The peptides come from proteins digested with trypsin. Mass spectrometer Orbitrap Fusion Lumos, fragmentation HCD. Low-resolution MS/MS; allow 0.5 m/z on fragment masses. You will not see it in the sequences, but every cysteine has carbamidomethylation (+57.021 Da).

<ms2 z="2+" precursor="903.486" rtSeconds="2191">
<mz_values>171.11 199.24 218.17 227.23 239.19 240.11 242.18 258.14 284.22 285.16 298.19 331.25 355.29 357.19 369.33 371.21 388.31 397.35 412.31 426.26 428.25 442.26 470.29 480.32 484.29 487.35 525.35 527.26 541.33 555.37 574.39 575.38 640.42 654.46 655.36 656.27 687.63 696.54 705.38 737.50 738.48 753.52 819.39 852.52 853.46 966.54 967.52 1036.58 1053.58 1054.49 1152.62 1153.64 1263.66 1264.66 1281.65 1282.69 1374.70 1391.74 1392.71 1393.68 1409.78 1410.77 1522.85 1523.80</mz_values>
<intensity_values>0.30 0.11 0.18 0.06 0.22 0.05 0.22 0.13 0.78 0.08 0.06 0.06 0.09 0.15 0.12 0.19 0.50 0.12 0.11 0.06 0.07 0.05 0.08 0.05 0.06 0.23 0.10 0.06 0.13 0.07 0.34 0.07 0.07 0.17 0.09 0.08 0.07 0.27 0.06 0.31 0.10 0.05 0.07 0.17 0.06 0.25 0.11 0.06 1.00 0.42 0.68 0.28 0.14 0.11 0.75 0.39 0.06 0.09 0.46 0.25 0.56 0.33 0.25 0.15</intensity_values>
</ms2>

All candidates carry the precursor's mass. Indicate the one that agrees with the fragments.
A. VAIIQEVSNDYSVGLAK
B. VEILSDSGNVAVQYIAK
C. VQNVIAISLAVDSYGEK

A = VAIIQEVSNDYSVGLAK. A count of matched b and y ions gives 22 for A, 5 for B and 2 for C.

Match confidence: very strong, 99%
Fragment annotation:
| m/z | ion |
|---|---|
| 171.11 | b2 |
| 218.17 | y2 |
| 284.22 | b3 |
| 331.25 | y3 |
| 369.33 | a4 |
| 371.21 | y4-NH3 |
| 388.31 | y4 |
| 397.35 | b4 |
| 470.29 | y5-NH3 |
| 487.35 | y5 |
| 525.35 | b5 |
| 527.26 | y10^2 |
| 574.39 | y6 |
| 575.38 | y6 13C |
| 654.46 | b6 |
| 655.36 | b6 13C |
| 696.54 | y13-H2O^2 |
| 705.38 | y13^2 |
| 737.50 | y7 |
| 738.48 | y7 13C |
| 753.52 | b7 |
| 852.52 | y8 |
| 853.46 | y8 13C |
| 966.54 | y9 |
| 967.52 | y9 13C |
| 1036.58 | y10-NH3 |
| 1053.58 | y10 |
| 1054.49 | y10 13C |
| 1152.62 | y11 |
| 1153.64 | y11 13C |
| 1263.66 | y12-H2O |
| 1281.65 | y12 |
| 1282.69 | y12 13C |
| 1391.74 | y13-H2O |
| 1392.71 | y13-NH3 |
| 1393.68 | y13-NH3 13C |
| 1409.78 | y13 |
| 1410.77 | y13 13C |
| 1522.85 | y14 |
| 1523.80 | y14 13C |